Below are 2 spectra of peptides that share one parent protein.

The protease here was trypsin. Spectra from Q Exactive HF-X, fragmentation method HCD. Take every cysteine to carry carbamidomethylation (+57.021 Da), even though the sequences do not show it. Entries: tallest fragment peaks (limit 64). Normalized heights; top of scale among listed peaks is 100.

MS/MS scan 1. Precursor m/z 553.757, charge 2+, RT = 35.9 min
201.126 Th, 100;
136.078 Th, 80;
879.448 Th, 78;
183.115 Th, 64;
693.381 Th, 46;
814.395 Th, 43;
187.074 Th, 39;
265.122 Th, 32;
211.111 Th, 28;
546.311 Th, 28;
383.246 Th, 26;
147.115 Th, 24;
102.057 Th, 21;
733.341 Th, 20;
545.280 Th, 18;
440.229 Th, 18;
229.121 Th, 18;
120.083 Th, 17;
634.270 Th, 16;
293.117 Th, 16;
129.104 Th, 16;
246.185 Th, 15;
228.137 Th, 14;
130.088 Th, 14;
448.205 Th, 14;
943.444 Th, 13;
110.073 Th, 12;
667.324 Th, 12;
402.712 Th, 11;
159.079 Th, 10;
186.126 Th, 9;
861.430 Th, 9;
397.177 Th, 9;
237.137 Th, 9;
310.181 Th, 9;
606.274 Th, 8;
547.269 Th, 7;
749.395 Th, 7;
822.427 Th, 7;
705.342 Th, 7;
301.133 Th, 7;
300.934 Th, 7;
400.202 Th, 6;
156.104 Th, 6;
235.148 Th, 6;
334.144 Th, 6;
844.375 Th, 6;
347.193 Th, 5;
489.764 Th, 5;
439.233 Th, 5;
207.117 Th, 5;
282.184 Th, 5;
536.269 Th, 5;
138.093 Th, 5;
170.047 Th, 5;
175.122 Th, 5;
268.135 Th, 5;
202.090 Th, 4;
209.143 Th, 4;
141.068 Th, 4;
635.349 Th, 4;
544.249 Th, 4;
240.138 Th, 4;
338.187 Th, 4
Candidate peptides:
#1 YEFNNTYR (99%)
What each peak is: 136.078: imm. Y | 814.395: y6 | 265.122: a2 | 102.057: imm. E | 120.083: imm. F | 293.117: b2 | 943.444: y7 | 667.324: y5 | 439.233: y3 | 175.122: y1 | 268.135: y4-H2O++ | 338.187: y2
Likely also present: EVGEFYHVK, charge 2, m/z 554.29; its peaks: 147.115: y1 | 229.121: b2 | 246.185: y2 | 383.246: y3 | 546.311: y4 | 693.381: y5 | 822.427: y6 | 879.448: y7

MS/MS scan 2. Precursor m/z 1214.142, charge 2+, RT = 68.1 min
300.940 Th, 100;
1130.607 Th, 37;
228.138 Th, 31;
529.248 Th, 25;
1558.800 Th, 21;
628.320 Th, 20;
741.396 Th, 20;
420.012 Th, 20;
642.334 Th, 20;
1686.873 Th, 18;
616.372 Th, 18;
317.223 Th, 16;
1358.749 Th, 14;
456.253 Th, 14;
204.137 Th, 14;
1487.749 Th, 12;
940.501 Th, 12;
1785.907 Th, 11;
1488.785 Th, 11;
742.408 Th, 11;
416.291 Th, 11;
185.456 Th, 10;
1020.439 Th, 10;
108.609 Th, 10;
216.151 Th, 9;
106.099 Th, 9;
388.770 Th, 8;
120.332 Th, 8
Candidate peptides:
#1 INIDWVQAEDITAENVAEVLGK (99%)
What each peak is: 1130.607: y11 | 228.138: b2 | 529.248: NIDW internal | 1558.800: y15 | 741.396: b6 | 642.334: b5 | 1686.873: y16 | 616.372: y6 | 317.223: y3 | 1358.749: y13 | 456.253: b4 | 204.137: y2 | 1487.749: y14 | 940.501: b8 | 1785.907: y17 | 416.291: y4

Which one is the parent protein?
CTP synthase (pyrG, A0A1D2JY35, Brochothrix thermosphacta).

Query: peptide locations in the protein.
INIDWVQAEDITAENVAEVLGK (324-345), YEFNNTYR (464-471).

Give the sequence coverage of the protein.
Residue count: 30 covered of 533 total (6%).